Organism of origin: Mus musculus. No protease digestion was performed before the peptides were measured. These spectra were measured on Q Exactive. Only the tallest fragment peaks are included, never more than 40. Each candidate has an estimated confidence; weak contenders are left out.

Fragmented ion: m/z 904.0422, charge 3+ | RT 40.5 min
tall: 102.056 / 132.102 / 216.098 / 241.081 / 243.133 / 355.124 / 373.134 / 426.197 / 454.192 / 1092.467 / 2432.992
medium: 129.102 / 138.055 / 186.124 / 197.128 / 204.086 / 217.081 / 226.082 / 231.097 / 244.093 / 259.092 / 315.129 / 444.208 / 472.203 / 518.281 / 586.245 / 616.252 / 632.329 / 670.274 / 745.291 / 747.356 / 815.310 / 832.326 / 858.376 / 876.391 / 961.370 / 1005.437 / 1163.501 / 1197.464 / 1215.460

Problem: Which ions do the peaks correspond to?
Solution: a1 at 102.056 | y1 at 132.102 | internal NT at 216.098 | internal TD at 217.081 | internal EN-H2O at 226.082 | a2 at 231.097 | b2-H2O at 241.081 | y2-H2O at 243.133 | internal EN at 244.093 | b2 at 259.092 | internal ANE at 315.129 | b3-H2O at 355.124 | b3 at 373.134 | a4 at 444.208 | b4-H2O at 454.192 | b4 at 472.203 | y4 at 518.281 | b5 at 586.245 | y5 at 632.329 | y6 at 747.356 | y7-H2O at 858.376 | y7 at 876.391 | y8 at 1005.437 | y9 at 1092.467 | y10 at 1163.501

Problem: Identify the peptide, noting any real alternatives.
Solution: EENVNTDDTNTANEASEEDNKEEL
Match confidence: very high
Other contenders: n/a

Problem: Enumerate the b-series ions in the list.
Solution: b2, b3, b4 and b5.

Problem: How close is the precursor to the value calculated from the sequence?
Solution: The error is +1.4 ppm relative to the theoretical m/z of 904.0409.

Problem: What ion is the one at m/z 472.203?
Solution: The identity of the m/z 472.203 peak is b4: the first 4 residues (EENV), charge 1+.

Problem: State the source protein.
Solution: Mucin-like protein 2 (Mucl2, P02815), residues 63 to 86.